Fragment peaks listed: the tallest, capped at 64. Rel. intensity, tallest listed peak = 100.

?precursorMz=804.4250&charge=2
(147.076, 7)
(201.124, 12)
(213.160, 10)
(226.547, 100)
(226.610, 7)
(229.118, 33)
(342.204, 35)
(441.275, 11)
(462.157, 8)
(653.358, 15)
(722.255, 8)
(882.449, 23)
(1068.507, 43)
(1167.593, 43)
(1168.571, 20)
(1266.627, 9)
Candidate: EVLVVWNDTYITR (99%)
Modified residues: none; Precursor error: -0.0 ppm; Matched intensity: 61%; Cleavages seen: 6 of 12; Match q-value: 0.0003; Residues whose order the peaks leave open: E1-V2, N7-D8, T9-R13
Assigned peaks: 1068.51: y8, 1167.59: y9, 342.20: b3, 229.12: b2, 882.45: y7, 653.36: y5, 201.12: a2, 441.28: b4, 213.16: int. VL, 1266.63: y10

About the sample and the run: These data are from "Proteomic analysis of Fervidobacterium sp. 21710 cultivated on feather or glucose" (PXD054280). Sample conditions: organism: Fervidobacterium sp; strain: DSM 21710; genome: CP126500. Protease: trypsin. The mass spectrometer used for acquisition was Orbitrap Exploris 480.